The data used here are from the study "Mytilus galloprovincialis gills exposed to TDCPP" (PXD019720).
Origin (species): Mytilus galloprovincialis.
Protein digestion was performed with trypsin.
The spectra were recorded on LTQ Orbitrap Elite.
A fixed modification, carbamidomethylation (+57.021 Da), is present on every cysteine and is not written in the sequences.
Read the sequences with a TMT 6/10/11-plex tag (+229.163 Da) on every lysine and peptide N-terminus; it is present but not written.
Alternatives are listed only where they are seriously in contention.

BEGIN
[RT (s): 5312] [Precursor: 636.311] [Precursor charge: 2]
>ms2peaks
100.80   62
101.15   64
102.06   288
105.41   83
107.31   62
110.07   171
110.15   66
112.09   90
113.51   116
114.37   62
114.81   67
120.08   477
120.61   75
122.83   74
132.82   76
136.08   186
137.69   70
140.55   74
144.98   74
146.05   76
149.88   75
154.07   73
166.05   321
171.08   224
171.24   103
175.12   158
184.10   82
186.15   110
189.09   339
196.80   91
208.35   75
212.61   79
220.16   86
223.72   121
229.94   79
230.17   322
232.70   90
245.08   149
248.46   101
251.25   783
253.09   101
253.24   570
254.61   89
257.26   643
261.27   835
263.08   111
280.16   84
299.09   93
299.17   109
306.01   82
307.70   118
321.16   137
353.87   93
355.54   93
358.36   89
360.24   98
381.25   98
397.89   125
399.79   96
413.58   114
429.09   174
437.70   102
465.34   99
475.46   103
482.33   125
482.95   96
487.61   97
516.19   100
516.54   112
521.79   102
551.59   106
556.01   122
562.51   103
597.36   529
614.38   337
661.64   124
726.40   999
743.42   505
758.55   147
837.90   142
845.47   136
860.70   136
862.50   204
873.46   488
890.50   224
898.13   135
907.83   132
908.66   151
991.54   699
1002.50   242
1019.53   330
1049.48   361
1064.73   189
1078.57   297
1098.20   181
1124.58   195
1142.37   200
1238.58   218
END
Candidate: RIDEFESM[Oxidation], 98%
Chemical formula: C51[13C]4H87N12[15N]O19S | Monoisotopic mass: 1270.6066 Da | Cleavages seen: 5 of 7 | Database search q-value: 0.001 | Precursor neutral mass: 1270.607 Da | Order not fixed by the main ion series: R1-D3
Ion assignments:
102.06  E immonium
112.09  R-NH3 immonium
120.08  F immonium
166.05  y1
189.09  y2-CH4SO
230.17  whole tag
253.09  y2
482.33  b2-NH3
597.36  b3-NH3
614.38  b3
726.40  b4-NH3
743.42  b4
862.50  a5
873.46  b5-NH3
890.50  b5
991.54  a6
1002.50  b6-NH3
1019.53  b6